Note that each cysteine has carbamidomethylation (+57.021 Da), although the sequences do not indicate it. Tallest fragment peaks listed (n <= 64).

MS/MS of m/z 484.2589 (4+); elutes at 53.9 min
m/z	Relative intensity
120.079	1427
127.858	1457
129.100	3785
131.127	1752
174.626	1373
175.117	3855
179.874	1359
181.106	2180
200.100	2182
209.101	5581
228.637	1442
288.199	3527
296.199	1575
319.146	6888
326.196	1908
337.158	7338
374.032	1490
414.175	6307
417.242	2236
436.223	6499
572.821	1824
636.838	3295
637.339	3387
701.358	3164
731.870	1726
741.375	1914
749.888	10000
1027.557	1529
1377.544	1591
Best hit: HAQVPEEARELEKELR (firm)
Modifications: none; Formula: C82H136N26O28; Monoisotopic mass: 1933.0017 Da; Precursor error: +2.5 ppm; Taxon: Arabidopsis thaliana; Measured neutral mass: 1933.006 Da
Peak labels: {"175.117": "y1", "181.106": "a2", "200.100": "int(AQ)", "209.101": "b2", "288.199": "y2", "319.146": "b3-18", "337.158": "b3", "417.242": "y3", "436.223": "b4", "636.838": "y10^2", "637.339": "y10^2+i", "701.358": "y11^2", "741.375": "y12-17^2", "749.888": "y12^2"}

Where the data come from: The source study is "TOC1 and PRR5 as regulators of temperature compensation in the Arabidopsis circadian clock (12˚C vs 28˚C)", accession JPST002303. The analysed material came from Arabidopsis thaliana. Proteins were cut into peptides with trypsin. Instrument: Orbitrap Exploris 480 (fragmentation by HCD).